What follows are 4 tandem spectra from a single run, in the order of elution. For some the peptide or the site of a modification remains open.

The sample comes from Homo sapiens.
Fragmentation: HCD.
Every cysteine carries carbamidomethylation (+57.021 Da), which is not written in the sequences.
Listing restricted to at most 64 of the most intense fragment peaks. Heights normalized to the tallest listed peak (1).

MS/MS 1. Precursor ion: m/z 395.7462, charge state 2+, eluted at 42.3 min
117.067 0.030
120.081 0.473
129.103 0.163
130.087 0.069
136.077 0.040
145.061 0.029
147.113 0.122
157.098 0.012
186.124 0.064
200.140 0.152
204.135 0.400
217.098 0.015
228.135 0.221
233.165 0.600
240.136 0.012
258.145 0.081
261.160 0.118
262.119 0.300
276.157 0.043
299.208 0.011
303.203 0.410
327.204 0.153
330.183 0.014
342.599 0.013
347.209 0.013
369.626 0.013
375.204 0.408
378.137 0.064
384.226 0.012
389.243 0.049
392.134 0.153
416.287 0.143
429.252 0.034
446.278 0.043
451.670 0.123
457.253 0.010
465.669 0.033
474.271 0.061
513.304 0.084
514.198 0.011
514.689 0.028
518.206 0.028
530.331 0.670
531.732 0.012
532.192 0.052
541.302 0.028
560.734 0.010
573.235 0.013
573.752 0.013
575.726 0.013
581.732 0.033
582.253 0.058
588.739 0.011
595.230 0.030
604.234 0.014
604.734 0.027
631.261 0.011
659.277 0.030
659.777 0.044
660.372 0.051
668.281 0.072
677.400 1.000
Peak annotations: y1 (147.11), y2 (204.14), y3 (303.20), y4 (416.29), y5 (530.33), y6 (677.40), b2 (261.16), b3 (375.20), y1-18 (129.10), y1-17 (130.09), y2-18 (186.12), y5-17 (513.30), y6-17 (660.37), a2 (233.17), a3 (347.21), internal VG (157.10), internal NL-28 (200.14), internal NL (228.14), internal FN (262.12), internal NLV (327.20), internal NLVG (384.23), internal FNLV (474.27), immonium F (120.08)
ID: IFNLVGK (0.99)
Mass error: +3.8 ppm

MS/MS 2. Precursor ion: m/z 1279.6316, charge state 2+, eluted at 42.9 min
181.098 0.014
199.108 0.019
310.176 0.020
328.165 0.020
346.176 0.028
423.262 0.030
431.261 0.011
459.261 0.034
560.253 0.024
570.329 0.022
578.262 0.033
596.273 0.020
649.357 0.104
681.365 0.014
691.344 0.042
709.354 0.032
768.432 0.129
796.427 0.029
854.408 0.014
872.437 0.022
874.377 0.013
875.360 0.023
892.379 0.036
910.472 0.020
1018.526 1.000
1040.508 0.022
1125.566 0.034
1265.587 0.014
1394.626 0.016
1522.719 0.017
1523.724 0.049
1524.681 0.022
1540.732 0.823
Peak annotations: y5 (649.36), y6 (796.43), y7 (910.47), y9 (1125.57), y14 (1540.73), y14-18 (1522.72), b7-18 (872.44)
ID: [Carbamyl]-ELNVPFFKVGSGDTNNFPYLEK (0.60)

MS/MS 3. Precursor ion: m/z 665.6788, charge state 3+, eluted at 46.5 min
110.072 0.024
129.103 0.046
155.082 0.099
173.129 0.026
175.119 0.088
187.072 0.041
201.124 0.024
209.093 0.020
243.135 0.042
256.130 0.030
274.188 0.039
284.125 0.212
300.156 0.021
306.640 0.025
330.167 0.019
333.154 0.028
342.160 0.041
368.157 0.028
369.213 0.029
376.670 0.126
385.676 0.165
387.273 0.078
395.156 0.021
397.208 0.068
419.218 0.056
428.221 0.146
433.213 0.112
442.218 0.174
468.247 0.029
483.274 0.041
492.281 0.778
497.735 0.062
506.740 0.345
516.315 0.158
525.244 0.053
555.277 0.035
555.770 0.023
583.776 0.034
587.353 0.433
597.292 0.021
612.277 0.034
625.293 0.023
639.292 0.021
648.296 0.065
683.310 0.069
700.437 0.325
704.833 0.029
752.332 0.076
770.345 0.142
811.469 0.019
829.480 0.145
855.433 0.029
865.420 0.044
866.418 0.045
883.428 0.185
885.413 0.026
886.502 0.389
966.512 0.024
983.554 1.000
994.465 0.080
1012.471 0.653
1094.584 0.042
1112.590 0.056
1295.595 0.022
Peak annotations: y1 (175.12), y2 (274.19), y3 (387.27), y4 (516.32), y5 (587.35), y6 (700.44), y7 (829.48), y8 (886.50), y9 (983.55), y9^2+ (492.28), y10 (1112.59), b5 (525.24), b6 (612.28), b6^2+ (306.64), b7 (683.31), b7^2+ (342.16), b8 (770.35), b8^2+ (385.68), b9 (883.43), b9^2+ (442.22), b10 (1012.47), b10^2+ (506.74), b12^2+ (583.78), b13 (1295.60), b13^2+ (648.30), y7-18 (811.47), y9-18^2+ (483.27), y10-18 (1094.58), b3-17 (256.13), b7-18^2+ (333.15), b8-18 (752.33), b8-18^2+ (376.67), b9-18 (865.42), b9-18^2+ (433.21), b10-18 (994.47), b10-18^2+ (497.74), b13-18^2+ (639.29), a9 (855.43), internal PG (155.08), internal SL-28 (173.13), internal GE (187.07), internal SL (201.12), internal LE (243.14), internal EPG (284.13), internal GEL (300.16), internal SLE (330.17), internal LEPG (397.21), internal PGELA (468.25), internal PGELAE (597.29), immonium H (110.07), b9-18 isotope (866.42)
ID: KGSDHSASLEPGELAELVR (0.99)
Mass error: +3.8 ppm

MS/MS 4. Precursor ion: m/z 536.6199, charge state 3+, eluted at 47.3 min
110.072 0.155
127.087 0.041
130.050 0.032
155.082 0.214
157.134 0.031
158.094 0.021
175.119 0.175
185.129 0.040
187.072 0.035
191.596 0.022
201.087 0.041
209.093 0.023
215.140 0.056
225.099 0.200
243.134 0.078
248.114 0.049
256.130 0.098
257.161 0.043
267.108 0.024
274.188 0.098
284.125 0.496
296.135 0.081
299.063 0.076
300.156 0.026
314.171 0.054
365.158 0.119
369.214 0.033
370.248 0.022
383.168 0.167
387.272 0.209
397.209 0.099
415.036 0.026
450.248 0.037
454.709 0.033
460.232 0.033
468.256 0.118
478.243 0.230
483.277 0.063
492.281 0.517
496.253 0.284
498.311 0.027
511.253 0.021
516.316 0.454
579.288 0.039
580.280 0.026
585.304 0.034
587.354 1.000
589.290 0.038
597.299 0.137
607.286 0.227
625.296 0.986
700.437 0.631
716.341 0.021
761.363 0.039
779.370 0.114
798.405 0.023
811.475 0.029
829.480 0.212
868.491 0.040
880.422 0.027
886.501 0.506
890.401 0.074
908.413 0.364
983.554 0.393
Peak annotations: y1 (175.12), y2 (274.19), y3 (387.27), y4 (516.32), y5 (587.35), y6 (700.44), y7 (829.48), y8 (886.50), y9 (983.55), y9^2+ (492.28), b2 (225.10), b3 (296.14), b4 (383.17), b5 (496.25), b6 (625.30), b8 (779.37), b9 (908.41), b9^2+ (454.71), b10^2+ (511.25), y1-17 (158.09), y2-17 (257.16), y3-17 (370.25), y7-18 (811.48), y8-18 (868.49), y9-18^2+ (483.28), b4-18 (365.16), b5-18 (478.24), b6-18 (607.29), b8-18 (761.36), b9-18 (890.40), a5 (468.26), a6 (597.30), a9 (880.42), internal PG-28 (127.09), internal PG (155.08), internal LA-28 (157.13), internal LA (185.13), internal GE (187.07), internal AE (201.09), internal LE-28 (215.14), internal LE (243.13), internal EPG (284.13), internal GEL (300.16), internal ELA (314.17), internal LEPG (397.21), immonium H (110.07)
ID: HSASLEPGELAELVR (0.99)
Mass error: +4.0 ppm